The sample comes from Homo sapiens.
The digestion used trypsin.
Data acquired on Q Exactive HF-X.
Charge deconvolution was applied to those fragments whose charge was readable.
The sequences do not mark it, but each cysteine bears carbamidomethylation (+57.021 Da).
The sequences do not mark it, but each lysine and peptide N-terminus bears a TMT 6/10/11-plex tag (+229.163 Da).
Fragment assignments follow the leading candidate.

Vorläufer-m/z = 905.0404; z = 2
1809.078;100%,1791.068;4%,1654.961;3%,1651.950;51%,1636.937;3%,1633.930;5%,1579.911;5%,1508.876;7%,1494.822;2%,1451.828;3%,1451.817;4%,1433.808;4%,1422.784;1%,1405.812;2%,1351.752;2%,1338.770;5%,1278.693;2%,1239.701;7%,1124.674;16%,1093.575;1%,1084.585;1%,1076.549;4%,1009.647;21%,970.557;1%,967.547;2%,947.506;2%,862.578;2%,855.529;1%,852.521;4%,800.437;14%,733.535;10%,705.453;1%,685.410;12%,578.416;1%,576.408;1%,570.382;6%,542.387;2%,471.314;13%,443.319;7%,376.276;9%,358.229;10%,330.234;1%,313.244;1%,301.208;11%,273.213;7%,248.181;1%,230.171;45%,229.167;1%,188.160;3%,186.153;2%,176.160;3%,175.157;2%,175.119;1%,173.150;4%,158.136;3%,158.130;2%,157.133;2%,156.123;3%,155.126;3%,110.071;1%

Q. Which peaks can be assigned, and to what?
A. 230.171 = cleaved tag, 273.213 = a1, 301.208 = b1, 330.234 = a2, 358.229 = b2, 376.276 = y1, 443.319 = a3, 471.314 = b3, 542.387 = a4, 570.382 = b4, 685.410 = b5, 733.535 = y2, 800.437 = b6, 862.578 = y3, 947.506 = b7, 1009.647 = y4, 1076.549 = b8, 1124.674 = y5, 1239.701 = y6, 1338.770 = y7, 1405.812 = a9, 1433.808 = b9, 1508.876 = y9, 1809.078 = p

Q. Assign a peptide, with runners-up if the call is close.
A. AGLVDDFEKK
Conf.: 99%